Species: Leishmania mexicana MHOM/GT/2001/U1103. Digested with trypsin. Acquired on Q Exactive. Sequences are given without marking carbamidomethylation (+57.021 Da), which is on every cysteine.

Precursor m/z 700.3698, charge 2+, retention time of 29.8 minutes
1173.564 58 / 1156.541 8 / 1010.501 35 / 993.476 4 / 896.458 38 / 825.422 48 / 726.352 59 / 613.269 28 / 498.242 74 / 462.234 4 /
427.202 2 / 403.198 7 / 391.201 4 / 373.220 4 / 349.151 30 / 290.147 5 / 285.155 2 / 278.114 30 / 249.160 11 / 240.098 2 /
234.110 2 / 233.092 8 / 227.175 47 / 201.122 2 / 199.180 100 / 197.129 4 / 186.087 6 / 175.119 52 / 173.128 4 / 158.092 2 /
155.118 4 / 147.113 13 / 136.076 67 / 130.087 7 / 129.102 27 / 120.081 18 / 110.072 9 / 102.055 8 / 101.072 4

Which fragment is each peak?
175.12 is y1 +R | 290.15 is y2 +D | 427.20 is y3 +H | 498.24 is y4 +A | 613.27 is y5 +D | 726.35 is y6 +L | 825.42 is y7 +V | 896.46 is y8 +A | 1010.50 is y9 +N | 1173.56 is y10 +Y | 227.18 is b2 +II | 158.09 is y1-NH3 | 993.48 is y9-NH3 | 1156.54 is y10-NH3 | 199.18 is a2 | 186.09 is int NA | 278.11 is int YN | 285.16 is int NAV | 349.15 is int YNA | 391.20 is int IYN | 462.23 is int IYNA | 110.07 is imm H | 136.08 is imm Y

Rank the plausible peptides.
IIYNAVLDAHDR
P(correct): 0.99
Close rivals: n/a

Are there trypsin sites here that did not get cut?
No, none.

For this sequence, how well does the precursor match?
Theoretical m/z = 700.3701, thus error = -0.4 ppm.

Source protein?
Xaa-Pro dipeptidase (LMXM_34_2350, E9B6B5), residues 294 to 305.